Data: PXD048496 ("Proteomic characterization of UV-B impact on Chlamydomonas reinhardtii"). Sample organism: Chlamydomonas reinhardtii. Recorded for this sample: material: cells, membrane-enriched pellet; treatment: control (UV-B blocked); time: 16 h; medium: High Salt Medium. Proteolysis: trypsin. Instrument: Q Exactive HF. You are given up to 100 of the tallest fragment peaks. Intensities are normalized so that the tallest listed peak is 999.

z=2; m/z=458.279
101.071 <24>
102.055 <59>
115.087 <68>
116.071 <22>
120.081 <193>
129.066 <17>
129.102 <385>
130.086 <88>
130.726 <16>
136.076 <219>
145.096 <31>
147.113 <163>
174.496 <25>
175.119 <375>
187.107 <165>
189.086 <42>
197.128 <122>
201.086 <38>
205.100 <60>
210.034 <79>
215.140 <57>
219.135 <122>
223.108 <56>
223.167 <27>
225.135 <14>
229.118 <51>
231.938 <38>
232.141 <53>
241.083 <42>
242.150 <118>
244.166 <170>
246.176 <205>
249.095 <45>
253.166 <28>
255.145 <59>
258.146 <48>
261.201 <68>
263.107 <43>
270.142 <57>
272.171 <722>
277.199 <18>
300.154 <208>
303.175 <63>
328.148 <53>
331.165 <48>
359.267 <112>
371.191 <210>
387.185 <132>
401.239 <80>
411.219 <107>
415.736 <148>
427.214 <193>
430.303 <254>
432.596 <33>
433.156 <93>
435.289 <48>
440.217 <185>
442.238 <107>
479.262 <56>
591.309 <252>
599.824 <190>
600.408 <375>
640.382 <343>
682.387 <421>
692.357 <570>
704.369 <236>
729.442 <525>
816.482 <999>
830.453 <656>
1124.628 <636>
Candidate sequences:
1) VSEAVAIVK (almost certain, 99%)
Elemental formula: C41H74N10O13; Matched intensity: 33%; Bonds covered: 7 of 8; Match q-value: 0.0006; Protein: Phosphate acetyltransferase (CHLRE_09g396650v5, A8IZZ9); Residues: 667-675; Organism: Chlamydomonas reinhardtii; Observed mass: 914.543 Da; Residues whose order the peaks leave open: I7-V8
What each peak is:
m/z 816.482: y8
m/z 729.442: y7
m/z 129.102: y1-H2O
m/z 600.408: y6
m/z 430.303: y4
m/z 371.191: int. EAVA
m/z 300.154: int. EAV
m/z 187.107: b2
m/z 147.113: y1
m/z 387.185: b4
m/z 242.150: int. AVA
m/z 359.267: y3
m/z 130.086: y1-NH3
m/z 102.055: immonium E